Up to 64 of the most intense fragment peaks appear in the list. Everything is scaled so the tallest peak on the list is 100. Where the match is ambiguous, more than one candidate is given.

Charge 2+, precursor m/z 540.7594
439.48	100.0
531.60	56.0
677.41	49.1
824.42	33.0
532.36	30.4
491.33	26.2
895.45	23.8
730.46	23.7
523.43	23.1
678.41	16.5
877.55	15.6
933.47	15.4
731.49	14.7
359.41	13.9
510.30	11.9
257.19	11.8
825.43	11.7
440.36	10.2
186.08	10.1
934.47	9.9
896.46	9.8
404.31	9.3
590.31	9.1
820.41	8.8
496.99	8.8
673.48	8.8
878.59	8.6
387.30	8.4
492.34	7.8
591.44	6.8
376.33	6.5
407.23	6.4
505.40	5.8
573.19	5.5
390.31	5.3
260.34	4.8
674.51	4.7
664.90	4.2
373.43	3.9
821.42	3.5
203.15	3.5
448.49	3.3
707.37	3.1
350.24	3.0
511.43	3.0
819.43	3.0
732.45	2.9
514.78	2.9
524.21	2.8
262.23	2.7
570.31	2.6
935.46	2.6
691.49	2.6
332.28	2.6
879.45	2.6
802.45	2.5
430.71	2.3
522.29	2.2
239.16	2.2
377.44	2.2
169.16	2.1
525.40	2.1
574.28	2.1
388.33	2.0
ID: ANAFWTQDK - 0.99
Modified residues: none; Molecular formula: C49H69N13O15; Precursor error: +0.6 ppm; Intensity explained: 63%; Bonds covered: 8 of 8; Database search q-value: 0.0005; Residues whose order the peaks leave open: none
Assignments: y7-H2O++ 439.48, prec-H2O++ 531.60, y5 677.41, y6 824.42, y4 491.33, y7 895.45, y5 M+1 678.41, y7-H2O 877.55, b3 257.19, y6 M+1 825.43, b2 186.08, b8 934.47, y7 M+1 896.46, b4 404.31, b5 590.31, y7-H2O M+1 878.59, b4-NH3 387.30, y4 M+1 492.34, y8++ 505.40, y3 390.31, b7 819.43, y2 262.23, b8 M+1 935.46, b6 691.49, b7-NH3 802.45, b3-H2O 239.16, b2-NH3 169.16, b4-NH3 M+1 388.33

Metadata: The study covers Bathymodiolus thermophilus and Bathymodiolus azoricus. Conditions of this sample: material: gill tissue. Proteolytic enzyme: trypsin. MS2 resolution: low (0.5 m/z tolerance).